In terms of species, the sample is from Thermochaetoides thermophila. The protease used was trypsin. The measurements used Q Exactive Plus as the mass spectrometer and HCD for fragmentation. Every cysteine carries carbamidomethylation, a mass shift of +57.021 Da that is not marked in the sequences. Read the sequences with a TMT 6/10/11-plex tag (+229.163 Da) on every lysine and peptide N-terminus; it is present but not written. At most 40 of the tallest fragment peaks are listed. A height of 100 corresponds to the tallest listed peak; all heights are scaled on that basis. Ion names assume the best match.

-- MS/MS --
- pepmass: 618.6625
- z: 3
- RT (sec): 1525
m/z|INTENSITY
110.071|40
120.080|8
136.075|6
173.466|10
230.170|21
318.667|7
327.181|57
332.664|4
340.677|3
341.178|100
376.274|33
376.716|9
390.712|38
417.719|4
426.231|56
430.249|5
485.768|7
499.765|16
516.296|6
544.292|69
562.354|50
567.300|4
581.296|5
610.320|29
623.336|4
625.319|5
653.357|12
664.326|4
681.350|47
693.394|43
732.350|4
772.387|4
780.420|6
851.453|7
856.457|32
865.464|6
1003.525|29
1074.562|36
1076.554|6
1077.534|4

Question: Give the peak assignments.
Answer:
376.274 → y1 +K
562.354 → y2 +W
693.394 → y3 +M
856.457 → y4 +Y
1003.525 → y5 +F
1074.562 → y6 +A
430.249 → b2 +AE
544.292 → b3 +N
681.350 → b4 +H
341.178 → b4²⁺
780.420 → b5 +V
390.712 → b5²⁺
851.453 → b6 +A
426.231 → b6²⁺
499.765 → b7²⁺ +F
581.296 → b8²⁺ +Y
664.326 → b4-NH3
332.664 → b4-NH3²⁺
417.719 → b6-NH3²⁺
516.296 → a3
653.357 → a4
110.071 → imm H
120.080 → imm F
136.075 → imm Y
230.170 → tag ion

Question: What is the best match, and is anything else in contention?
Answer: AENHVAFYMWK - 99%

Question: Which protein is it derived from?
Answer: Fumarate reductase (CTHT_0047930, G0SAV6, Chaetomium thermophilum), residues 392 to 402.

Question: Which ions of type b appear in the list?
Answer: b2, b3, b4, b5, b6, b7 and b8.

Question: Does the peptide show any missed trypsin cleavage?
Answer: Zero missed sites.